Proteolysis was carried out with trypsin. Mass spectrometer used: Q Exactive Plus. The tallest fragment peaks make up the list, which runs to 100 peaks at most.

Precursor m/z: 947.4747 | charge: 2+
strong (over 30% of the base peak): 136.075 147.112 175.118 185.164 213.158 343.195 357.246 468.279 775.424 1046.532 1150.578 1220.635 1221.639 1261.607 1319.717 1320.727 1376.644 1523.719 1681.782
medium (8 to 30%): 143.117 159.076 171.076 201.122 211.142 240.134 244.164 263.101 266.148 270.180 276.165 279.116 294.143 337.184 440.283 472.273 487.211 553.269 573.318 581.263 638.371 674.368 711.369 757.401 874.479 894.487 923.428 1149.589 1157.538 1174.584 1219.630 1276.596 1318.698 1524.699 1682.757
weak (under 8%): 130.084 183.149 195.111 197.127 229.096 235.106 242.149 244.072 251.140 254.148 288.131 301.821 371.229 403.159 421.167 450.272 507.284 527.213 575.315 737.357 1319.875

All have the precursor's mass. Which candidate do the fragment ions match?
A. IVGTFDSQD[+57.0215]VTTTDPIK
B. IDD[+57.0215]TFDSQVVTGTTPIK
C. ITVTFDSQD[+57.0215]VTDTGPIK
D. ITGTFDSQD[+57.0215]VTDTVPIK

The answer is A.

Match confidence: probable
What each peak is: 130.084 -> y1-NH3, 147.112 -> y1, 159.076 -> GT internal, 183.149 -> PI-CO internal, 185.164 -> a2, 201.122 -> VT internal, 211.142 -> PI internal, 213.158 -> b2, 235.106 -> FD-CO internal, 263.101 -> FD internal, 270.180 -> b3, 357.246 -> y3, 371.229 -> b4, 421.167 -> GTFD internal, 472.273 -> y4, 487.211 -> SQD[+57.0215]V internal, 573.318 -> y5, 674.368 -> y6, 757.401 -> y7-H2O, 775.424 -> y7, 874.479 -> y8, 1046.532 -> y9, 1174.584 -> y10, 1261.607 -> y11, 1376.644 -> y12, 1523.719 -> y13, 1681.782 -> y15